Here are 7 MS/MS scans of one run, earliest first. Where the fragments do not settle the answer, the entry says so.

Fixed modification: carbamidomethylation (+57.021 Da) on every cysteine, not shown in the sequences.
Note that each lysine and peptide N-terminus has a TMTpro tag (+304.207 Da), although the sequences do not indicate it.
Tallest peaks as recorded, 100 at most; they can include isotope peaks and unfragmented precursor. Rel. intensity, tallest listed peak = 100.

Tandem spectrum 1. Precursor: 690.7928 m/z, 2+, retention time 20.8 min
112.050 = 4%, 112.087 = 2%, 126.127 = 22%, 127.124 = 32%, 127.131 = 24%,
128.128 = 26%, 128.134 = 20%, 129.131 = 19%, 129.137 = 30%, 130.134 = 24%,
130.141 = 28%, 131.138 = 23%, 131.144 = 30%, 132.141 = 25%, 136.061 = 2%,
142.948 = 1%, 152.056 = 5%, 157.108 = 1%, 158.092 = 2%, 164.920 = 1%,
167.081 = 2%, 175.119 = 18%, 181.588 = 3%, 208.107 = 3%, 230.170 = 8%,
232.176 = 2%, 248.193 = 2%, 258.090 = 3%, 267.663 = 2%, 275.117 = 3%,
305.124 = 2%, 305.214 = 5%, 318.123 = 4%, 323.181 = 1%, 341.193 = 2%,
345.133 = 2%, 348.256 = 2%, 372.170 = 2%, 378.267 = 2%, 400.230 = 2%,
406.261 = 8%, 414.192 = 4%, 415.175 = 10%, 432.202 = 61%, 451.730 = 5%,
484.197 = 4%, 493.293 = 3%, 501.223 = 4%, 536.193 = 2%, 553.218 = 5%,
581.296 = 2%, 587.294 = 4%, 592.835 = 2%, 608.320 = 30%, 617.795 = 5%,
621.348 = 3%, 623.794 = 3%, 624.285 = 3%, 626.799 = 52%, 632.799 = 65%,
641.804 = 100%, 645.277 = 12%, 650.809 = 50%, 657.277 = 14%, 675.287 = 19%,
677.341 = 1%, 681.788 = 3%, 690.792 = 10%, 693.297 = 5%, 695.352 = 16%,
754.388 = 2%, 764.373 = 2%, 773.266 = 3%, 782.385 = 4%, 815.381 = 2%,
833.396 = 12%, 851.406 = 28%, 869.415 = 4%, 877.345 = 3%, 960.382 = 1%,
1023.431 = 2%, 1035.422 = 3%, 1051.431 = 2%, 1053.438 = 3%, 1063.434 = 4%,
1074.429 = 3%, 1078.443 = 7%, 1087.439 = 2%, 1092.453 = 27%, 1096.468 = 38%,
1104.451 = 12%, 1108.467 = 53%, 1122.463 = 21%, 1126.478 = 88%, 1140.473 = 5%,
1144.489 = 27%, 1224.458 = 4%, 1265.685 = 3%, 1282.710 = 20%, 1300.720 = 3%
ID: TSDSSS[Phospho]PCR
ID confidence: 99%
Chemical formula: C44[13C]7H87N14[15N]2O24PS; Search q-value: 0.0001; Measured neutral mass: 1379.571 Da
Explained peaks: 112.09 (R-NH3 immonium) | 126.13 (tag reporter) | 127.12 (tag reporter) | 127.13 (tag reporter) | 128.13 (tag reporter) | 128.13 (tag reporter) | 129.13 (tag reporter) | 129.14 (tag reporter) | 130.13 (tag reporter) | 130.14 (tag reporter) | 131.14 (tag reporter) | 131.14 (tag reporter) | 132.14 (tag reporter) | 157.11 (y1-H2O) | 158.09 (y1-NH3) | 175.12 (y1) | 305.21 (whole tag) | 318.12 (y2-NH3) | 378.27 (a1) | 406.26 (b1) | 414.19 (y3-H2O) | 415.18 (y3-NH3) | 432.20 (y3) | 493.29 (b2) | 501.22 (y4-H3PO4) | 608.32 (b3) | 641.80 (precursor-H3PO4++) | 675.29 (y6-H3PO4) | 677.34 (b4-H2O) | 681.79 (precursor-H2O++) | 690.79 (precursor++) | 695.35 (b4) | 754.39 (a5) | 764.37 (b5-H2O) | 773.27 (y6) | 782.39 (b5) | 851.41 (b6-H3PO4) | 877.35 (y8-H3PO4)

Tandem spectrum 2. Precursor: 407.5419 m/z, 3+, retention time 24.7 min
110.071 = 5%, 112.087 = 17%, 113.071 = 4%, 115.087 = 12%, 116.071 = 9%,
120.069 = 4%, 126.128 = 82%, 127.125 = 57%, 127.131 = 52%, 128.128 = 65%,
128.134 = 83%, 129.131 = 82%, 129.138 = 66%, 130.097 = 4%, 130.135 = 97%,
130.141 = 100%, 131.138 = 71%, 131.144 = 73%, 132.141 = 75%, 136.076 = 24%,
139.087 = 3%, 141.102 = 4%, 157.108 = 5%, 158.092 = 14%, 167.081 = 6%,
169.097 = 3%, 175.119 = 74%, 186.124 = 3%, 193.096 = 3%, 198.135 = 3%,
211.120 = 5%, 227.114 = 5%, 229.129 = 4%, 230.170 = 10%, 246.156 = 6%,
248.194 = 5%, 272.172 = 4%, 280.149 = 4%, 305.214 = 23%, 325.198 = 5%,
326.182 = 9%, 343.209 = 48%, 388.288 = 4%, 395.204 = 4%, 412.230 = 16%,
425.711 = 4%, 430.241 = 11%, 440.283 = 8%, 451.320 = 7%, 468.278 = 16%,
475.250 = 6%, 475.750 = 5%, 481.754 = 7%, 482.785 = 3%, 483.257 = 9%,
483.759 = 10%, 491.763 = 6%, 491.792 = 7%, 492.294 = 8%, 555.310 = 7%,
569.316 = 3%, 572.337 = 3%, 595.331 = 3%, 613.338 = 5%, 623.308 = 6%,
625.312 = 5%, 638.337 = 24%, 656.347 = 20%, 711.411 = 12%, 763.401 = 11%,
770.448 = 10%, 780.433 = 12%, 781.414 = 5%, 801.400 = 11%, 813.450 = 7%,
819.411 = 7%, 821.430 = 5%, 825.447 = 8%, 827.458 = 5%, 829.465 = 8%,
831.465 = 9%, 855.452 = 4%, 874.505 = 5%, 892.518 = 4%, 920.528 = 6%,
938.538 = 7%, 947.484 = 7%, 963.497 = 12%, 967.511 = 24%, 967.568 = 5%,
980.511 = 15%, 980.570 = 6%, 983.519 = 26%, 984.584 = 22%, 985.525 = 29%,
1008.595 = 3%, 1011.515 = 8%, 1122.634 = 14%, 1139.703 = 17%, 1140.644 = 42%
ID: YSRS[Phospho]PAR
ID confidence: 95%
Lower-ranked matches: YS[Phospho]RSPAR (5%)
Localization is not certain.
Chemical formula: C43[13C]7H83N14[15N]2O17P; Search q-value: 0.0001; Measured neutral mass: 1219.604 Da
Explained peaks, assuming the first: 112.09 (R-NH3 immonium) | 126.13 (tag reporter) | 127.13 (tag reporter) | 127.13 (tag reporter) | 128.13 (tag reporter) | 128.13 (tag reporter) | 129.13 (tag reporter) | 129.14 (tag reporter) | 130.14 (tag reporter) | 130.14 (tag reporter) | 131.14 (tag reporter) | 131.14 (tag reporter) | 132.14 (tag reporter) | 136.08 (Y immonium) | 157.11 (y1-H2O) | 158.09 (y1-NH3) | 175.12 (y1) | 229.13 (y2-NH3) | 246.16 (y2) | 305.21 (whole tag) | 325.20 (y3-H2O) | 326.18 (y3-NH3) | 343.21 (y3) | 412.23 (y4-H3PO4) | 440.28 (a1) | 468.28 (b1) | 555.31 (b2) | 711.41 (b3) | 780.43 (b4-H3PO4)

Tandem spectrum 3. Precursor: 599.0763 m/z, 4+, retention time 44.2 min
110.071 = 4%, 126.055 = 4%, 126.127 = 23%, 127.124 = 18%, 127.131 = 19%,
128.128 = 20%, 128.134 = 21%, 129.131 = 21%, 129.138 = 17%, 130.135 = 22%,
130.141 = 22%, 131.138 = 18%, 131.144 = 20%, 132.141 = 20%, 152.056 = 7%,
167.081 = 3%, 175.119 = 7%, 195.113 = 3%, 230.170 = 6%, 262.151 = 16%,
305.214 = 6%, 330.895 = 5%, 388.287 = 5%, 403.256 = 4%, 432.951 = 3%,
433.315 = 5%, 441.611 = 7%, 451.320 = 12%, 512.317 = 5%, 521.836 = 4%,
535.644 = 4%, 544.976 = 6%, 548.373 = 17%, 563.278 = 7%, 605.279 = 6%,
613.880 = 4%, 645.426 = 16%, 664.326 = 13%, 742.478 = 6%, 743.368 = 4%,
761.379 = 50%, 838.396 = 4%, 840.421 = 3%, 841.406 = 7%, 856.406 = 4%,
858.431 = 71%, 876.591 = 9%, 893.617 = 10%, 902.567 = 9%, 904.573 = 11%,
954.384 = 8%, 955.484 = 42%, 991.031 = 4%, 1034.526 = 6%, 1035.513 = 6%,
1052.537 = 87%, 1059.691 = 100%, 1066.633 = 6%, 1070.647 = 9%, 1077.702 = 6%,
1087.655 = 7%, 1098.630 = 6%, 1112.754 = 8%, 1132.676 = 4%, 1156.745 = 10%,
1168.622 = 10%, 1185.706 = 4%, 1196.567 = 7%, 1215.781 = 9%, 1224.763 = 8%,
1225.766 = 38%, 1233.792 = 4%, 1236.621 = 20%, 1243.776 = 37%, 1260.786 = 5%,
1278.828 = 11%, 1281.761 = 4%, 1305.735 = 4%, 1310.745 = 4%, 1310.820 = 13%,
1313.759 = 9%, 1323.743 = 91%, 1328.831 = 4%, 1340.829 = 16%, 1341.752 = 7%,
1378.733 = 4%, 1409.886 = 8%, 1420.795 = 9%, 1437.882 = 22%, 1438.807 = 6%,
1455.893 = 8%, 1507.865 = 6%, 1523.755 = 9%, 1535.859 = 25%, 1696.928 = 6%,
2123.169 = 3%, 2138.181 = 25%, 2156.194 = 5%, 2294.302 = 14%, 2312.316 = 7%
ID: RKPS[Phospho]PSPPPPTATESR
ID confidence: 95%
Chemical formula: C89[13C]14H172N25[15N]4O33P; Measured neutral mass: 2392.276 Da
Explained peaks: 126.13 (tag reporter) | 127.12 (tag reporter) | 127.13 (tag reporter) | 128.13 (tag reporter) | 128.13 (tag reporter) | 129.13 (tag reporter) | 129.14 (tag reporter) | 130.14 (tag reporter) | 130.14 (tag reporter) | 131.14 (tag reporter) | 131.14 (tag reporter) | 132.14 (tag reporter) | 175.12 (y1) | 195.11 (internal PP) | 262.15 (y2) | 305.21 (whole tag) | 330.90 (b3+++) | 544.98 (b9+++) | 563.28 (y5) | 664.33 (y6) | 743.37 (y7-H2O) | 761.38 (y7) | 840.42 (y8-H2O) | 841.41 (y8-NH3) | 858.43 (y8) | 876.59 (b2-NH3) | 893.62 (b2) | 955.48 (y9) | 1034.53 (y10-H2O) | 1035.51 (y10-NH3) | 1052.54 (y10) | 1059.69 (b4-H3PO4) | 1156.75 (b5-H3PO4) | 1236.62 (y12) | 1243.78 (b6-H3PO4) | 1313.76 (a6) | 1323.74 (b6-H2O) | 1340.83 (b7-H3PO4) | 1341.75 (b6) | 1420.80 (b7-H2O) | 1437.88 (b8-H3PO4) | 1438.81 (b7) | 1507.87 (a8) | 1535.86 (b8)

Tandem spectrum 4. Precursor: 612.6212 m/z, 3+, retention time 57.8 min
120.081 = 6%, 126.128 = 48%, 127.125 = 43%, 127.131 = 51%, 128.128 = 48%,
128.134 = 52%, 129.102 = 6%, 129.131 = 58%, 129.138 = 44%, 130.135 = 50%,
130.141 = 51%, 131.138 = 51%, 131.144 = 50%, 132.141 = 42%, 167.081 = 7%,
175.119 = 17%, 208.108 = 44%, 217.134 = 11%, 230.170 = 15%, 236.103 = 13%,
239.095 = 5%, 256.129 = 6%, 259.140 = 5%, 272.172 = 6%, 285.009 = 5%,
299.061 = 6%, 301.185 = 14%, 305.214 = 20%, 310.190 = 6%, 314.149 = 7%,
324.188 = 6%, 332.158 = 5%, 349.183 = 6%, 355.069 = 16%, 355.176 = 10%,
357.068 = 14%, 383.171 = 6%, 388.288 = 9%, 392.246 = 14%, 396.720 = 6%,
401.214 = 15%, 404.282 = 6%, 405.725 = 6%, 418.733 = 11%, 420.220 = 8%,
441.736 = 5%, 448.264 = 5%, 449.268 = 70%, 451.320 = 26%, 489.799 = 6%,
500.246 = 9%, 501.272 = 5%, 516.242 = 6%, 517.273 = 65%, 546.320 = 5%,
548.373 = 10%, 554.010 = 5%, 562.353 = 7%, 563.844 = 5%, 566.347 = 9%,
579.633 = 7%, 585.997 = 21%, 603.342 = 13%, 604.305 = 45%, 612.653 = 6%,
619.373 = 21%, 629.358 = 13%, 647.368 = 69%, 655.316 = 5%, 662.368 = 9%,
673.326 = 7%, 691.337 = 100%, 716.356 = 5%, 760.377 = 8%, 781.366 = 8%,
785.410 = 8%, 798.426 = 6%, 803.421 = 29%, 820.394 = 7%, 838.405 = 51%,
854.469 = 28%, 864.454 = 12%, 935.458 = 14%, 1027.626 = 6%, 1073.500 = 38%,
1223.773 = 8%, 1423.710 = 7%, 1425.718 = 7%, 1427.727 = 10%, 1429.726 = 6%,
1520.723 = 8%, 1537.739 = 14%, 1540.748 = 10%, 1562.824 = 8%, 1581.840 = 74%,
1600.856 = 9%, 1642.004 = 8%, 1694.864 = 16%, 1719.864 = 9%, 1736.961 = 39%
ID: SGPTSS[Phospho]PFSSPASSR
ID confidence: 85%
Lower-ranked matches: SGPTS[Phospho]SPFSSPASSR (10%)
Localization is not certain.
Chemical formula: C68[13C]7H120N19[15N]2O30P; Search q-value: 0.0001; Measured neutral mass: 1834.842 Da
Explained peaks, assuming the first: 120.08 (F immonium) | 126.13 (tag reporter) | 127.13 (tag reporter) | 127.13 (tag reporter) | 128.13 (tag reporter) | 128.13 (tag reporter) | 129.13 (tag reporter) | 129.14 (tag reporter) | 130.14 (tag reporter) | 130.14 (tag reporter) | 131.14 (tag reporter) | 131.14 (tag reporter) | 132.14 (tag reporter) | 175.12 (y1) | 256.13 (internal GPT) | 259.14 (y5++) | 305.21 (whole tag) | 332.16 (y3-NH3) | 349.18 (y3) | 392.25 (b1) | 420.22 (y4) | 449.27 (b2) | 500.25 (y5-NH3) | 516.24 (internal PFSSP) | 517.27 (y5) | 546.32 (b3) | 604.31 (y6) | 619.37 (a4) | 629.36 (b4-H2O) | 647.37 (b4) | 673.33 (y7-H2O) | 691.34 (y7) | 803.42 (b6-H3PO4) | 820.39 (y8-H2O) | 838.41 (y8) | 935.46 (y9)

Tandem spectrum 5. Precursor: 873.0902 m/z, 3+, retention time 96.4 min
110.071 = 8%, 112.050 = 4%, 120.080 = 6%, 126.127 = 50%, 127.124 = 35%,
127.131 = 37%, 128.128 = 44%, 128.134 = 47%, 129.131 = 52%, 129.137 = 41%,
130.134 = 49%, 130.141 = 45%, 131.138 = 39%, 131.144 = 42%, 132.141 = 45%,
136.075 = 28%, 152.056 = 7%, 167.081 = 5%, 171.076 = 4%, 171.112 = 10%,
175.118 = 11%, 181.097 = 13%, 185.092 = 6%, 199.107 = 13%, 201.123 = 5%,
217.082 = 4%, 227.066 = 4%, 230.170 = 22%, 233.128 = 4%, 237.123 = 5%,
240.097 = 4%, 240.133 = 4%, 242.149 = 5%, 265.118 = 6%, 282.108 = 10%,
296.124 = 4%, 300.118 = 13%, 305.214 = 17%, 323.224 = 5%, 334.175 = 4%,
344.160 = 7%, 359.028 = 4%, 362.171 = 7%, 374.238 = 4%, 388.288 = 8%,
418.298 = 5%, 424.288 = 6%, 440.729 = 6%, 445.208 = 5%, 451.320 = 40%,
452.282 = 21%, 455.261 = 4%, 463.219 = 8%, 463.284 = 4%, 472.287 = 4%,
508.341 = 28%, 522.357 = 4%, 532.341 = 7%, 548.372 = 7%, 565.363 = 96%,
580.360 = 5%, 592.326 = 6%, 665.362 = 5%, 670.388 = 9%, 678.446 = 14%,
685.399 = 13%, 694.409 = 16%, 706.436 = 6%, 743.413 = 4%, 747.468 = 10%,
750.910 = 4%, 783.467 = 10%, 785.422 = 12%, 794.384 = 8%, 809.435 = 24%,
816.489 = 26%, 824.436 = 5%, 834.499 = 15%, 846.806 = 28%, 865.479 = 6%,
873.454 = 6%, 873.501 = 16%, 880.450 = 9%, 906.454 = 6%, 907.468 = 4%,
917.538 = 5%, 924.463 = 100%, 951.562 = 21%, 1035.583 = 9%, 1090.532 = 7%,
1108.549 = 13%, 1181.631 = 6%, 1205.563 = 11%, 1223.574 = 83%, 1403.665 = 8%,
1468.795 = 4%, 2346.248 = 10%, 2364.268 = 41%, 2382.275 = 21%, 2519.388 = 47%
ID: FLEDDPSDPTYTSS[Phospho]LGGK
ID confidence: 90%
Lower-ranked matches: FLEDDPSDPTYTS[Phospho]SLGGK (5%)
Localization is not certain.
Chemical formula: C100[13C]14H176N21[15N]4O42P; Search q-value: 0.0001; Measured neutral mass: 2616.249 Da
Explained peaks, assuming the first: 120.08 (F immonium) | 126.13 (tag reporter) | 127.12 (tag reporter) | 127.13 (tag reporter) | 128.13 (tag reporter) | 128.13 (tag reporter) | 129.13 (tag reporter) | 129.14 (tag reporter) | 130.13 (tag reporter) | 130.14 (tag reporter) | 131.14 (tag reporter) | 131.14 (tag reporter) | 132.14 (tag reporter) | 136.08 (Y immonium) | 167.08 (internal PS-H2O) | 171.11 (internal LG) | 181.10 (internal PT-H2O) | 185.09 (internal PS) | 199.11 (internal PT) | 237.12 (internal TY-CO) | 265.12 (internal TY) | 282.11 (internal DPS-H2O) | 300.12 (internal DPS) | 305.21 (whole tag) | 344.16 (internal PTY-H2O) | 362.17 (internal PTY) | 374.24 (y5-H3PO4++) | 424.29 (a1) | 451.32 (y1) | 452.28 (b1) | 463.22 (internal PTYT) | 508.34 (y2) | 565.36 (b2) | 678.45 (y4) | 694.41 (b3) | 747.47 (y5-H3PO4) | 809.44 (b4) | 834.50 (y6-H3PO4) | 906.45 (b5-H2O) | 924.46 (b5) | 1090.53 (b7-H2O) | 1108.55 (b7) | 1205.56 (b8-H2O) | 1223.57 (b8) | 1403.67 (b10-H2O)

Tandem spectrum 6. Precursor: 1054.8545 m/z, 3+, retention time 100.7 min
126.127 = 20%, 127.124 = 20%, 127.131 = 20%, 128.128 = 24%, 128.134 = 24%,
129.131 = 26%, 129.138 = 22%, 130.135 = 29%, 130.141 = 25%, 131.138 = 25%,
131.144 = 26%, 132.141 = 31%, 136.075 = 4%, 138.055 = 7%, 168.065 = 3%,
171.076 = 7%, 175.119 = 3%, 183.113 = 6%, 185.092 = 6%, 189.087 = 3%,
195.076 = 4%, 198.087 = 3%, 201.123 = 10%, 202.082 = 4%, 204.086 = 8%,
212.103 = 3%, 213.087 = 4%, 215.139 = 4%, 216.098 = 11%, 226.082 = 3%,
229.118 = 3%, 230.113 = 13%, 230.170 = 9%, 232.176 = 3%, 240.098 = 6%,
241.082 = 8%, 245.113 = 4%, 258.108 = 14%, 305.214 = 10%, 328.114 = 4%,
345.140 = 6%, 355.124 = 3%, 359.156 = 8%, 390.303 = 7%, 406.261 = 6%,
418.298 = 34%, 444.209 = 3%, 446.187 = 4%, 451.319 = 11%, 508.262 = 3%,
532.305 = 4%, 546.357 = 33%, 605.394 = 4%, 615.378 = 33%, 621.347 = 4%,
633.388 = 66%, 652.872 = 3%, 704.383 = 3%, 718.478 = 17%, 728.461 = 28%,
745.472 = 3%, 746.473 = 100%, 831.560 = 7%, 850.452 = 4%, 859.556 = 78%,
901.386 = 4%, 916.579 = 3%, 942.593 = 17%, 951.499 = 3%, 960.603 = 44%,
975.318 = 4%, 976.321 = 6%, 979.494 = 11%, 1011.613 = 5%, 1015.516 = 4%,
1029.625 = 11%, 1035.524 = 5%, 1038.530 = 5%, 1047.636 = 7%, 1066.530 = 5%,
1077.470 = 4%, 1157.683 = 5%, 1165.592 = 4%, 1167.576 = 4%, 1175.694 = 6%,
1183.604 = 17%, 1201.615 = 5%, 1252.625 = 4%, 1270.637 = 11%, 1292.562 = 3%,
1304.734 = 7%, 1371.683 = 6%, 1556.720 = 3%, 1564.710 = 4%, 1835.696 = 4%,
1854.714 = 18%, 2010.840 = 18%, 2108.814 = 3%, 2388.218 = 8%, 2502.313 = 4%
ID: LQSLLTSQENSSTTS[Phospho]PARNSLTQEVS
ID confidence: 50%
Lower-ranked matches: LQSLLTSQENSSTTSPARNS[Phospho]LTQEVS (25%); LQSLLTSQENSSTTSPARNSLT[Phospho]QEVS (15%); LQSLLTSQENSSTTSPARNSLTQEVS[Phospho] (5%)
Localization is not certain.
Measured neutral mass: 3161.542 Da
Explained peaks, assuming the first: 126.13 (tag reporter) | 127.12 (tag reporter) | 127.13 (tag reporter) | 128.13 (tag reporter) | 128.13 (tag reporter) | 129.13 (tag reporter) | 129.14 (tag reporter) | 130.14 (tag reporter) | 130.14 (tag reporter) | 131.14 (tag reporter) | 131.14 (tag reporter) | 132.14 (tag reporter) | 171.08 (internal TS-H2O) | 183.11 (internal SL-H2O) | 189.09 (internal TS) | 198.09 (internal QS-H2O) | 201.12 (internal SL) | 202.08 (internal NS) | 212.10 (internal TQ-H2O) | 215.14 (internal LT) | 216.10 (internal QS) | 229.12 (internal EV) | 230.11 (internal TQ) | 240.10 (internal QE-H2O) | 258.11 (internal QE) | 305.21 (whole tag) | 345.14 (internal SQE) | 359.16 (internal TQE) | 390.30 (a1) | 418.30 (b1) | 444.21 (y4-H2O) | 446.19 (internal TSQE) | 508.26 (y9-H2O++) | 546.36 (b2) | 605.39 (a3) | 615.38 (b3-H2O) | 633.39 (b3) | 718.48 (a4) | 728.46 (b4-H2O) | 746.47 (b4) | 831.56 (a5) | 859.56 (b5) | 942.59 (b6-H2O) | 960.60 (b6) | 1015.52 (y9-H2O) | 1029.63 (b7-H2O) | 1047.64 (b7) | 1157.68 (b8-H2O) | 1175.69 (b8) | 1183.60 (y11-H2O) | 1201.62 (y11) | 1270.64 (y12-H3PO4) | 1304.73 (b9) | 1371.68 (y13-H3PO4) | 2502.31 (b21-H3PO4)

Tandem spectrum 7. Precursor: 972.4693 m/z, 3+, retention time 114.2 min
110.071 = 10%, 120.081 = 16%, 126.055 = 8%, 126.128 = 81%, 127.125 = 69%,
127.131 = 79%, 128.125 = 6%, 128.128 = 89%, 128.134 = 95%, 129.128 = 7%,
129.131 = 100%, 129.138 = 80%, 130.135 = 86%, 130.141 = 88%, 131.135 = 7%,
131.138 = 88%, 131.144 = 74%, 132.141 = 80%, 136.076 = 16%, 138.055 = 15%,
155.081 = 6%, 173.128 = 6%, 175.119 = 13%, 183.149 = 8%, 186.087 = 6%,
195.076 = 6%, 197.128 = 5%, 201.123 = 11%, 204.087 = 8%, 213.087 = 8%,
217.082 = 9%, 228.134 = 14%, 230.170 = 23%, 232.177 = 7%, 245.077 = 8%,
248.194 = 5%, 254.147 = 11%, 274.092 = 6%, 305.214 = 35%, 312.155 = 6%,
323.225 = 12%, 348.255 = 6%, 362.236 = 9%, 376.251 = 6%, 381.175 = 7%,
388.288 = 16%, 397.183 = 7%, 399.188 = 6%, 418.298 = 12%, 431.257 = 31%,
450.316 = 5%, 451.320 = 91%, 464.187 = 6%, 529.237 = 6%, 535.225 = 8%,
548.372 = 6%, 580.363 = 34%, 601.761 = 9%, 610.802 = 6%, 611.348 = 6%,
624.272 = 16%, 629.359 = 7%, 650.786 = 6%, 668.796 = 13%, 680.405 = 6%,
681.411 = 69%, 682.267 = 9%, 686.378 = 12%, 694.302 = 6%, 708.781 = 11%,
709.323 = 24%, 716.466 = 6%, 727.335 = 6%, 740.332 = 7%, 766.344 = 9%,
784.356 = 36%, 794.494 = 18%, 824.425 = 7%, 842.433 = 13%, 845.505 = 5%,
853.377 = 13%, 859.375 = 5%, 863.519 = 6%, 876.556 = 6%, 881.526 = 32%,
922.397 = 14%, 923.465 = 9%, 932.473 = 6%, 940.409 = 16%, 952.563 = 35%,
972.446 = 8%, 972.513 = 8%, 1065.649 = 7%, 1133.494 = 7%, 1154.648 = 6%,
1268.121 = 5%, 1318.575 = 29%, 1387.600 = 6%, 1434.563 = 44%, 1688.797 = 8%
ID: GS[Phospho]PTGSS[Phospho]PNNASELSLASLTEK
ID confidence: 70%
Lower-ranked matches: GS[Phospho]PTGS[Phospho]SPNNASELSLASLTEK (30%)
Localization is not certain.
Measured neutral mass: 2914.386 Da
Explained peaks, assuming the first: 126.13 (tag reporter) | 127.13 (tag reporter) | 127.13 (tag reporter) | 128.13 (tag reporter) | 128.13 (tag reporter) | 128.13 (tag reporter) | 129.13 (tag reporter) | 129.13 (tag reporter) | 129.14 (tag reporter) | 130.14 (tag reporter) | 130.14 (tag reporter) | 131.14 (tag reporter) | 131.14 (tag reporter) | 131.14 (tag reporter) | 132.14 (tag reporter) | 173.13 (internal LS-CO) | 186.09 (internal NA) | 201.12 (internal LS) | 217.08 (internal SE) | 305.21 (whole tag) | 362.24 (b1) | 397.18 (internal PNNA) | 431.26 (b2-H3PO4) | 451.32 (y1) | 529.24 (b2) | 580.36 (y2) | 629.36 (b4-H3PO4) | 681.41 (y3) | 686.38 (b5-H3PO4) | 709.32 (b4-H2O) | 727.34 (b4) | 766.34 (b5-H2O) | 784.36 (b5) | 794.49 (y4) | 853.38 (b6-H2O) | 863.52 (y5-H2O) | 881.53 (y5) | 940.41 (b7-H3PO4) | 952.56 (y6) | 1065.65 (y7) | 1434.56 (b11)

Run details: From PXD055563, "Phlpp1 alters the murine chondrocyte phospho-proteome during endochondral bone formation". The sample comes from Mus musculus. The sample: material: chondrocytes; extract: phosphopeptide enriched (Fe-NTA); fraction: 05. Protein digestion was performed with trypsin. Mass spectrometer used: Orbitrap Fusion Lumos.